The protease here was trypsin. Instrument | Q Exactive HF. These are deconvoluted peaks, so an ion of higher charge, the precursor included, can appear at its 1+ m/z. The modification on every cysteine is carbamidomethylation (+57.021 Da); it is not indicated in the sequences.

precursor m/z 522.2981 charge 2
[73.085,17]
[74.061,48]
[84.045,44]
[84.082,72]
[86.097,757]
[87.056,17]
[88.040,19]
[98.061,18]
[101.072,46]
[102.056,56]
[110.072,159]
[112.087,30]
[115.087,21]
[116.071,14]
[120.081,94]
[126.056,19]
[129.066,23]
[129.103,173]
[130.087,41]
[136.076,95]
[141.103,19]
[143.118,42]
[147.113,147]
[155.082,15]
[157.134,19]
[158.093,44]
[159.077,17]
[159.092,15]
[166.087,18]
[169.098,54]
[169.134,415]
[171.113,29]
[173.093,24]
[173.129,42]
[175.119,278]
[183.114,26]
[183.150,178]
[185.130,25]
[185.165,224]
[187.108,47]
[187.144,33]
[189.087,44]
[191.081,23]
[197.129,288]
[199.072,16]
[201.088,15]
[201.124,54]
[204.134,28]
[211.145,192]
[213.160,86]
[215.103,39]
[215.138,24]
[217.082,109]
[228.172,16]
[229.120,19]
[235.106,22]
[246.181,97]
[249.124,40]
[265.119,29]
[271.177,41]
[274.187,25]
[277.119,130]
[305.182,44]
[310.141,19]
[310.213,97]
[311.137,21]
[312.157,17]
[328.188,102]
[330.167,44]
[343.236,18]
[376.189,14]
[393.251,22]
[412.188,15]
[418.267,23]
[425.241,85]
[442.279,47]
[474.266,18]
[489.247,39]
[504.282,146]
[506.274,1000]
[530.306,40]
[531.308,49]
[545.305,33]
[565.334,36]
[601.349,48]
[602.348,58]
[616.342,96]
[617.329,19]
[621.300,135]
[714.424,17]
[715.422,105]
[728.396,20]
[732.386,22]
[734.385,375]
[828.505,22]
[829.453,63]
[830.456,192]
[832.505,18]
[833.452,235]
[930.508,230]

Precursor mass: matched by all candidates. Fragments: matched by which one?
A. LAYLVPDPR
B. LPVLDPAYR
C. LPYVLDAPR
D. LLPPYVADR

Candidate B: LPVLDPAYR. Matched fragment ions of the b and y series: 3 for A, 8 for B, 4 for C and 3 for D.

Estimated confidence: 0.99
Peak labels:
| m/z | ion |
|---|---|
| 175.119 | y1 +R |
| 506.274 | y4 +PAY |
| 621.300 | y5 +D |
| 734.385 | y6 +L |
| 833.452 | y7 +V |
| 930.508 | y8 +P |
| 211.145 | b2 +LP |
| 310.213 | b3 +V |
| 158.093 | y1-17 |
| 489.247 | y4-17 |
| 183.150 | a2 |
| 141.103 | internal PA-28 |
| 169.098 | internal PA |
| 169.134 | internal PV-28 |
| 185.165 | internal VL-28 |
| 197.129 | internal PV |
| 201.124 | internal LD-28 |
| 213.160 | internal VL |
| 229.120 | internal LD |
| 235.106 | internal AY |
| 328.188 | internal VLD |
| 425.241 | internal PVLD |
| 86.097 | imm L/I |
| 88.040 | imm D |
| 112.087 | imm R-17 |
| 136.076 | imm Y |